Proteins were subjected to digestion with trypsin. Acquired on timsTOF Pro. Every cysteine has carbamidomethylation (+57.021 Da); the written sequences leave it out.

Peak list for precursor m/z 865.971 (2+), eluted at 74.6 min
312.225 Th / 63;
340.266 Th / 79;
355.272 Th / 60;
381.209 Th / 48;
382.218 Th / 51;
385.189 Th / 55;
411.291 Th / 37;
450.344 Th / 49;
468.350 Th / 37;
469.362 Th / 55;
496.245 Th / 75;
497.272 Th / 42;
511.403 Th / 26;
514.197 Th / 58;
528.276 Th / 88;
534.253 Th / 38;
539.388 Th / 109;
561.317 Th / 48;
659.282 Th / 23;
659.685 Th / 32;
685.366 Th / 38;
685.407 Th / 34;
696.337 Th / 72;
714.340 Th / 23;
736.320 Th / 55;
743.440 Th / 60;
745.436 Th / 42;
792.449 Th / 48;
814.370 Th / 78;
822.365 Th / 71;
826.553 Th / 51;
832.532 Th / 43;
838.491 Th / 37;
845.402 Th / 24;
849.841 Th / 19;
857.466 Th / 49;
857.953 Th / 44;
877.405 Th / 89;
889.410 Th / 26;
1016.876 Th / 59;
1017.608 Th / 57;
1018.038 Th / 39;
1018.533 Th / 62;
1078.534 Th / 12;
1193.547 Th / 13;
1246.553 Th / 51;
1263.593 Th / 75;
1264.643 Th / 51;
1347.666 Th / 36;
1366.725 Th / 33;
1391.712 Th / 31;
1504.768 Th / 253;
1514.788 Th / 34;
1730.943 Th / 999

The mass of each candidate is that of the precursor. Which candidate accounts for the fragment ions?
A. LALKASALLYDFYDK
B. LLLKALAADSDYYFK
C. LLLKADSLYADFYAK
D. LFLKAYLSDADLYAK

The answer is C, LLLKADSLYADFYAK. A count of matched b and y ions gives 0 for A, 8 for B, 12 for C and 1 for D.

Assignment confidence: almost certain, 99%
Matched peaks:
1504.768,y13
539.388,b5
877.405,y7
528.276,y4
340.266,b3
1263.593,y11
696.337,y12++
1017.608,b9
1246.553,y11-NH3
450.344,b4-H2O
857.466,parent-NH3++
381.209,y3
468.350,b4
1391.712,y12
714.340,y6